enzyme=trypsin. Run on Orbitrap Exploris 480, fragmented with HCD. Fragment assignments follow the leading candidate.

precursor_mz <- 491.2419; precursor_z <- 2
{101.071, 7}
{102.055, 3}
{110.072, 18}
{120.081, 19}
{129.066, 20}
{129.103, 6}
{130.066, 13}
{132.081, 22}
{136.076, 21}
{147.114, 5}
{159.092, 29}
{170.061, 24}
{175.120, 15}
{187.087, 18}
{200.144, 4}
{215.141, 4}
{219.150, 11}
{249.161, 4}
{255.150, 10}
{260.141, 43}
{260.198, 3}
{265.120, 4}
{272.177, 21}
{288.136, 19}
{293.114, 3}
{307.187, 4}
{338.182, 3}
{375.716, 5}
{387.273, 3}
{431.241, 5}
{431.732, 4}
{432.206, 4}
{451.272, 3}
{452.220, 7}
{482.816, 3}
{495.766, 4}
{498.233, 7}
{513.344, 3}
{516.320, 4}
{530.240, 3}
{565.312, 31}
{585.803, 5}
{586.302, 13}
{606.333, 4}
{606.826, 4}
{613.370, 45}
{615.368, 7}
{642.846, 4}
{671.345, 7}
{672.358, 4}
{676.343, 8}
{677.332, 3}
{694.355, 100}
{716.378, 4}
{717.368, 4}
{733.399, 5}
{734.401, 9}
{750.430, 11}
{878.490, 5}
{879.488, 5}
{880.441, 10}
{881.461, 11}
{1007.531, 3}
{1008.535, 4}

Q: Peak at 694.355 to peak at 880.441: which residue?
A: Observed difference: 186.086. Matching residue: tryptophan (W). Residue mass: 186.079.

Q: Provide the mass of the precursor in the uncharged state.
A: 980.469 Da = 2 × (m/z − 1.00728).

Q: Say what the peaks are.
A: 694.355 y_5, 260.141 a_2, 565.312 y_4, 159.092 immonium W, 136.076 immonium Y, 288.136 b_2, 175.120 y_1, 880.441 y_6, 676.343 y_5-H2O, 432.206 y_6-NH3^2+, 102.055 immonium E, 338.182 y_2, 677.332 y_5-NH3

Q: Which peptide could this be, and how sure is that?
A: TWELNYR (confidence 0.90)

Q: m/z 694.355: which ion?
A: Identity of m/z 694.355: y_5 - the last 5 residues (ELNYR), charge 1+.

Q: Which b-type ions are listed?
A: b2.

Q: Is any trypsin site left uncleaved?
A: No missed cleavages.